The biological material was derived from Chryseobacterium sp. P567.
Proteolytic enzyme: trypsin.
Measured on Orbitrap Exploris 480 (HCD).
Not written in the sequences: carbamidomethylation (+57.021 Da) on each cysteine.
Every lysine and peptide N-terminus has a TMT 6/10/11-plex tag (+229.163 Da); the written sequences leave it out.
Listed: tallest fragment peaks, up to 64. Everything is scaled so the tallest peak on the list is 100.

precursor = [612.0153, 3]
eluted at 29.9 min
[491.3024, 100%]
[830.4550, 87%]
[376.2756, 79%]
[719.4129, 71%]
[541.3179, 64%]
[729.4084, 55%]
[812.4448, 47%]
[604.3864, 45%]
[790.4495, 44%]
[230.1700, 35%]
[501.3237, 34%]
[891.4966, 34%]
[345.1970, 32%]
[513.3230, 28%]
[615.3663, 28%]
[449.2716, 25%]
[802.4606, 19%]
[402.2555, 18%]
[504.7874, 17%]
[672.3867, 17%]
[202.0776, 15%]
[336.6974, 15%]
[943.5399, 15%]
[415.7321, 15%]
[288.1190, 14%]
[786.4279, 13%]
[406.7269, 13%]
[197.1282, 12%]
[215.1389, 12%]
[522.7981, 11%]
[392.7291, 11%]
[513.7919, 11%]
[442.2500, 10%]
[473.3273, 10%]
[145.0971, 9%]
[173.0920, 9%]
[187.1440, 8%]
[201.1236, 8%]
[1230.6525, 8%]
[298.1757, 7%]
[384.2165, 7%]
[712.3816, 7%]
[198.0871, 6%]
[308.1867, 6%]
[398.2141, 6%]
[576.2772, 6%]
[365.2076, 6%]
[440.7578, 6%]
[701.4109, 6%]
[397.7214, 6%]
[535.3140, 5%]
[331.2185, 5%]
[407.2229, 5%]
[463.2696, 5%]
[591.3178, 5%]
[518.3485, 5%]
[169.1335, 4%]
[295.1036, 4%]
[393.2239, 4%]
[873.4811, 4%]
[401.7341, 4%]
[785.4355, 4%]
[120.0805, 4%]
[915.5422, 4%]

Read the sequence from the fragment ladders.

Neutral mass 1833.024 Da (precursor m/z 612.0153, 3+).

y ions in order from the C-terminus, measured from water plus a proton (19.018):
y1 376.2756: +357.2578 = K(+229.16)
y2 491.3024: +115.0268 = D
y3 604.3864: +113.0840 = L/I
y4 719.4129: +115.0265 = D
y5 790.4495: +71.0366 = A
y6 891.4966: +101.0471 = T
Interval from the last y ion to the full peptide (MH+): 942.53 = residues not identified by this step

b series, read from the N-terminus, beginning at a proton (1.007):
b1 331.2185: +330.2112 = T with the terminal +229.16
b2 402.2555: +71.0370 = A
b3 501.3237: +99.0682 = V
b4 615.3663: +114.0426 = N
b5 672.3867: +57.0204 = G
b6 729.4084: +57.0217 = G
b7 830.4550: +101.0466 = T
b8 943.5399: +113.0849 = L/I
b ion 1230.6525: +287.1126 = perhaps T + W (order unknown)
End of the b ladder to MH+ - H2O: 585.37 = residues not identified by this step

So the match is TAVNGGTLTADIDK, and its mass works out to 1833.025 Da. Note that the steps do not separate L from I.

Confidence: 0.99
Matched peaks:
145.0971,internal-TA-28
173.0920,internal-TA
187.1440,internal-TL-28
197.1282,internal-TL-18
215.1389,internal-TL
230.1700,cleaved tag
288.1190,internal-TAD
331.2185,b1
376.2756,y1
402.2555,b2
473.3273,a3
491.3024,y2
501.3237,b3
604.3864,y3
615.3663,b4
672.3867,b5
701.4109,a6
712.3816,b6-17
719.4129,y4
729.4084,b6
790.4495,y5
802.4606,a7
812.4448,b7-18
830.4550,b7
873.4811,y6-18
891.4966,y6
915.5422,a8
943.5399,b8
1230.6525,b11